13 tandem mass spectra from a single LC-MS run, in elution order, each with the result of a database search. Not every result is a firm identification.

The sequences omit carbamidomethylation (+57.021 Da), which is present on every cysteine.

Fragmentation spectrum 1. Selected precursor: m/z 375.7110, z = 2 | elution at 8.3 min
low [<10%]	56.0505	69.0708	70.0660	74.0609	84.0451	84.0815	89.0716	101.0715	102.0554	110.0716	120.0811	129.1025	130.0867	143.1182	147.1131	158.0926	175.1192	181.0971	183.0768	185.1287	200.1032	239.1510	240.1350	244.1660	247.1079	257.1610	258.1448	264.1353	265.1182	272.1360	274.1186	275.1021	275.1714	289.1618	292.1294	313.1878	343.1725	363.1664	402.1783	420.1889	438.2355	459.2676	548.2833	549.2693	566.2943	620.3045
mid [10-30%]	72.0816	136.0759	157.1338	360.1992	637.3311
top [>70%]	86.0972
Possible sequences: not identified

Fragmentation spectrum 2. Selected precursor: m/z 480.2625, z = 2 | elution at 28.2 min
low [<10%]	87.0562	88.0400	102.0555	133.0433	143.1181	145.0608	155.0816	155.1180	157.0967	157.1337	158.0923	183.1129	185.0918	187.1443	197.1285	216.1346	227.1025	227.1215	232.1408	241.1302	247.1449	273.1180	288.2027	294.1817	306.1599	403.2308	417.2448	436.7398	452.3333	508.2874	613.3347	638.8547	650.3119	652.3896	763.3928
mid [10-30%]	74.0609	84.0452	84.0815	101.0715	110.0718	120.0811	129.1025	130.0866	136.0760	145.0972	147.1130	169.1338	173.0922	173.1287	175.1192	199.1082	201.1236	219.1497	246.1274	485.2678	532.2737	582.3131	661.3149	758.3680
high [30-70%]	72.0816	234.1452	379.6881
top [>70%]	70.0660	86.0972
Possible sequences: unidentified

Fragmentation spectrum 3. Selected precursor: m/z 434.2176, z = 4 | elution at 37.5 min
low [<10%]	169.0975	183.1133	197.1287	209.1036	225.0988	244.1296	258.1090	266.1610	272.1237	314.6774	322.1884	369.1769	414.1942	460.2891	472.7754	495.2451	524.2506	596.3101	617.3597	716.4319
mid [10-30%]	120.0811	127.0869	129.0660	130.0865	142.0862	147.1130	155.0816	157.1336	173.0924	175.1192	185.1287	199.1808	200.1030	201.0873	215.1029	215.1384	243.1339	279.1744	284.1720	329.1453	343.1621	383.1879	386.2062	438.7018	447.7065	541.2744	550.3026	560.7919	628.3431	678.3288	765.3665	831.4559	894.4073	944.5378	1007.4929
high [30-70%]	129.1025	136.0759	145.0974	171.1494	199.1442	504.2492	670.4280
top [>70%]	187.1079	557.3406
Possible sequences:
1) DVAGAEALLESHQEHK (near certain)
Modified residues: none | Chemical formula: C73H116N22O27 | Theoretical neutral mass: 1732.8380 Da | Matched intensity: 44% | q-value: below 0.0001
Fragment annotation: 187.11 = a2, 504.25 = y8^2, 129.10 = y1-18, 147.11 = y1, 215.10 = b2, 765.37 = y6, 130.09 = y1-17, 894.41 = y7, 329.15 = int. AGAE, 438.70 = y7-18^2, 383.19 = y6^2, 343.16 = b4, 678.33 = y5, 284.17 = y2, 560.79 = y9^2, 1007.49 = y8, 447.71 = y7^2, 541.27 = y4, 200.10 = int. AGA, 386.21 = a5, 596.31 = y10^2, 272.12 = int. AEA, 266.16 = y2-18, 524.25 = y4-17, 495.25 = y8-18^2, 258.11 = int. GAE, 414.19 = b5

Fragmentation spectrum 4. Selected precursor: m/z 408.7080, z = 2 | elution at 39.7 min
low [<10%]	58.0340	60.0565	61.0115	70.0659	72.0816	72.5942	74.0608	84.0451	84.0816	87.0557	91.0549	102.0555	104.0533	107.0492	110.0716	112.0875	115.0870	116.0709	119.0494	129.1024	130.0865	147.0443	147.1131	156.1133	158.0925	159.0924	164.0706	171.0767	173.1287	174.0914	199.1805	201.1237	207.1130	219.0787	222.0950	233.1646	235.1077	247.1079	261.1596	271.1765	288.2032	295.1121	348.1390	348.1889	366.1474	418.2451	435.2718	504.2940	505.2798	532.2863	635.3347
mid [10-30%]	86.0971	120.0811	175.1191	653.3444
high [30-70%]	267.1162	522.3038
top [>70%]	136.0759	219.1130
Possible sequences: unknown

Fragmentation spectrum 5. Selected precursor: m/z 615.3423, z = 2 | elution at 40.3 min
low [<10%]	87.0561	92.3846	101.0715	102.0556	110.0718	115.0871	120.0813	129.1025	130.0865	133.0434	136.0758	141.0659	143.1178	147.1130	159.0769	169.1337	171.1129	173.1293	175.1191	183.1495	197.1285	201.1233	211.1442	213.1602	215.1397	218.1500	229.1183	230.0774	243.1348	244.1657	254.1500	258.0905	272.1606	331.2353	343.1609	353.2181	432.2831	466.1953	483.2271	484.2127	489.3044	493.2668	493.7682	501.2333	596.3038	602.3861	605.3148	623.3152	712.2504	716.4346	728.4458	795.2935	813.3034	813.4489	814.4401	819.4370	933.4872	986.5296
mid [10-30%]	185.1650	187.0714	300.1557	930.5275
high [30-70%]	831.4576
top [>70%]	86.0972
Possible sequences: no reliable match

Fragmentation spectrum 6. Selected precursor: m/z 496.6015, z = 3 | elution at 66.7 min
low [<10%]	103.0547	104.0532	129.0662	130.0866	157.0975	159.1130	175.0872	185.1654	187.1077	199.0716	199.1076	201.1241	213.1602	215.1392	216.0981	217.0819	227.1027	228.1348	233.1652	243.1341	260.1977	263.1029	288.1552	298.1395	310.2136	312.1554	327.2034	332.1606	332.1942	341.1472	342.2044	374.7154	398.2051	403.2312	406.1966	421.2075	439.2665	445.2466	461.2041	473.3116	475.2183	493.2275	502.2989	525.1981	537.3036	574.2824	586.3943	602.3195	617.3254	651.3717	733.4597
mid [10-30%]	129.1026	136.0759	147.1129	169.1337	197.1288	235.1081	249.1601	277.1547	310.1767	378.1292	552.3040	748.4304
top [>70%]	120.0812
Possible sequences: no reliable match

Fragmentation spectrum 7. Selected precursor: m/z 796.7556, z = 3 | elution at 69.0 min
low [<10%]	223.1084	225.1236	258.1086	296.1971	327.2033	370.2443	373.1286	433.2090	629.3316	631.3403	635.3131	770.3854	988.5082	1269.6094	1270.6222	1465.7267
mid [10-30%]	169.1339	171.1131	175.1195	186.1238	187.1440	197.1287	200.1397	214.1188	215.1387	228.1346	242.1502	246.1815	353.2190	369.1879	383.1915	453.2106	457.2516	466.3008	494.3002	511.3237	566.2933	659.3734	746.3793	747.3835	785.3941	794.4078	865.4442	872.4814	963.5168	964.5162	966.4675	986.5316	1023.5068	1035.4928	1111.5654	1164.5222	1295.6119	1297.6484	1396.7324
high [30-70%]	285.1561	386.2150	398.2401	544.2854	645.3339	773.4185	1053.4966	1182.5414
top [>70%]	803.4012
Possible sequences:
1) GLNLLINNAGLIESYGTTSAPNR (near certain)
Modified residues: none | Chemical formula: C103H170N30O35 | Theoretical neutral mass: 2387.2445 Da | Matched intensity: 54% | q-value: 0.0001
Fragment annotation: 803.40 = y8, 285.16 = b3, 544.29 = y5, 645.33 = y6, 386.22 = y3, 1182.54 = y11, 1053.50 = y10, 398.24 = b4, 457.25 = y4, 966.47 = y9, 746.38 = y7, 511.32 = b5, 369.19 = y3-17, 1295.61 = y12, 785.39 = y8-18, 228.13 = int. LN, 1164.52 = y11-18, 175.12 = y1, 1035.49 = y10-18, 494.30 = b5-17, 171.11 = b2, 200.14 = int. LN-28, 370.24 = a4, 1465.73 = y14
Another precursor seems to contribute: LQESEVHSIYTLNVNGQEVVK (3+, m/z 796.08): 242.15 = b2, 246.18 = y2, 659.37 = y6, 773.42 = y7, 872.48 = y8, 986.53 = y9, 1023.51 = b9

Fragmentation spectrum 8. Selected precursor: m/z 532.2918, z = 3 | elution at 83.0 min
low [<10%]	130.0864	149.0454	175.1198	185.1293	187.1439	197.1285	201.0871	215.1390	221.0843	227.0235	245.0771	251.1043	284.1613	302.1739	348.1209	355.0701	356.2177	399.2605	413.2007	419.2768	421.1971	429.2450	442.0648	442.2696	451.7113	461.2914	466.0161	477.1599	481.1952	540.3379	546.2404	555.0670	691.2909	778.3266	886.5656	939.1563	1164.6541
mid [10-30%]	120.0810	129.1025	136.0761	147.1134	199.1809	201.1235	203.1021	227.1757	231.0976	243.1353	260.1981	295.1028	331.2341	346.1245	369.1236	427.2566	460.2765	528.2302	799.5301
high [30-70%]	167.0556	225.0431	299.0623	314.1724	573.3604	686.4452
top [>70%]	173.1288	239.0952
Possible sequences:
1) SLTEDYSLILEALK (near certain)
Modified residues: none | Chemical formula: C72H119N15O25 | Theoretical neutral mass: 1593.8502 Da | Matched intensity: 62% | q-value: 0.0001
Fragment annotation: 173.13 = a2, 573.36 = y5, 686.45 = y6, 314.17 = int. LEA, 136.08 = immonium Y, 346.12 = int. TED, 201.12 = b2, 460.28 = y4, 331.23 = y3, 243.14 = int. LE, 147.11 = y1, 203.10 = int. TE-28, 231.10 = int. TE, 799.53 = y7, 199.18 = int. LI-28, 260.20 = y2, 427.26 = int. ILEA, 227.18 = int. LI, 528.23 = b5-18, 129.10 = y1-18, 130.09 = y1-17, 546.24 = b5, 886.57 = y8, 442.27 = y4-18, 251.10 = int. YS, 778.33 = b7-18, 215.14 = int. LT, 1164.65 = y10, 356.22 = int. ILE, 302.17 = b3, 691.29 = b6-18, 284.16 = b3-18, 413.20 = b4-18, 201.09 = int. EA, 245.08 = int. ED, 185.13 = int. AL, 197.13 = int. LT-18, 187.14 = int. LT-28

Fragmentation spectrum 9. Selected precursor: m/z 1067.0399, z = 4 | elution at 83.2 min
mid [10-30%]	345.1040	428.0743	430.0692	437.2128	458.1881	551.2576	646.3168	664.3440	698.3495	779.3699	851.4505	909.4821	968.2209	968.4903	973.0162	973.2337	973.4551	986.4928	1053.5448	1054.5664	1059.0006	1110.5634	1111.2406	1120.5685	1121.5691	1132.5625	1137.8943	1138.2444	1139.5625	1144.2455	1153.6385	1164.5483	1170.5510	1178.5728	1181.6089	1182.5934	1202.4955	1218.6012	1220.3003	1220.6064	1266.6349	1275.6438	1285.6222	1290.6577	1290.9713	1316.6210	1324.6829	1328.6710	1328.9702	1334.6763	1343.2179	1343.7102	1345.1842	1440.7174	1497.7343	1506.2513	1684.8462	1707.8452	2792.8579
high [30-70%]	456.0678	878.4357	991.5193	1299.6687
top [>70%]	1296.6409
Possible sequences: unknown

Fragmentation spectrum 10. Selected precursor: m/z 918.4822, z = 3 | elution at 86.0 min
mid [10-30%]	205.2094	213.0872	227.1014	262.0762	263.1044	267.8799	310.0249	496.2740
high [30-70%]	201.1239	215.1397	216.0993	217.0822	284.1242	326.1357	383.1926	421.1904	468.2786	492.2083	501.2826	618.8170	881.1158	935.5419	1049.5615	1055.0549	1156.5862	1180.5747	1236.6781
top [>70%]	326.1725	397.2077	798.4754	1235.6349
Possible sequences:
1) LPDAVCFLSTLTSLGENHPAIVEAAK (very likely)
Modified residues: only the fixed ones | Chemical formula: C122H197N31O39S | Theoretical neutral mass: 2752.4106 Da | Matched intensity: 52% | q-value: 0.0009
Fragment annotation: 1235.63 = y12, 798.48 = y8, 326.17 = b3, 397.21 = b4, 383.19 = int. PDAV, 468.28 = a5, 1049.56 = y10, 201.12 = y2-17, 284.12 = int. PDA, 935.54 = y9, 421.19 = int. CFL, 496.27 = b5

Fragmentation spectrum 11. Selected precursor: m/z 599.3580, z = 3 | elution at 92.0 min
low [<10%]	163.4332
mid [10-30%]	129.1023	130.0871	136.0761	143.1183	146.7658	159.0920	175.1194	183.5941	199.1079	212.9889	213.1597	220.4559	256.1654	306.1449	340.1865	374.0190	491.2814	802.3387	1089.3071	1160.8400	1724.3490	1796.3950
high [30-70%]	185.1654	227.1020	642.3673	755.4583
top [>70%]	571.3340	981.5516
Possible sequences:
1) VIAASFILPELAPLWR (very likely)
Modified residues: none | Chemical formula: C88H138N20O20 | Theoretical neutral mass: 1795.0396 Da | Matched intensity: 68% | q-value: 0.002
Fragment annotation: 571.33 = y4, 981.55 = y8, 185.17 = a2, 642.37 = y5, 755.46 = y6, 227.10 = int. PE, 213.16 = b2, 199.11 = int. PE-28, 175.12 = y1, 491.28 = y8^2, 340.19 = int. LPE, 256.17 = int. IAA, 306.14 = int. ASF, 159.09 = immonium W

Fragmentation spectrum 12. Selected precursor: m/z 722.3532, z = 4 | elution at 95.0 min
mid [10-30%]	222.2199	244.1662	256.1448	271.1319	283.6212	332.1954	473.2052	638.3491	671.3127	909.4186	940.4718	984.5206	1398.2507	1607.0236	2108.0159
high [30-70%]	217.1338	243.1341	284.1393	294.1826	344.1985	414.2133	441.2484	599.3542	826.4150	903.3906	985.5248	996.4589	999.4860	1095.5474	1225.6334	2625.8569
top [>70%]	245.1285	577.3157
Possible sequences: no reliable match

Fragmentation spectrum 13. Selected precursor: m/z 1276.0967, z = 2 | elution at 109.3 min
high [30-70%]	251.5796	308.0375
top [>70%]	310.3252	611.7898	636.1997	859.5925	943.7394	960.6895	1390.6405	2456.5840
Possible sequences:
1) RGSLFCPM[Oxidation]PVTPEILSDSEEDR (toss-up)
Fragment annotation: 1390.64 = y12

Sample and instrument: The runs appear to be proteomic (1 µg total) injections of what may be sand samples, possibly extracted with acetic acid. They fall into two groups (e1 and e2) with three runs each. Enzymatic digestion was performed using trypsin. Precursors were fragmented using HCD.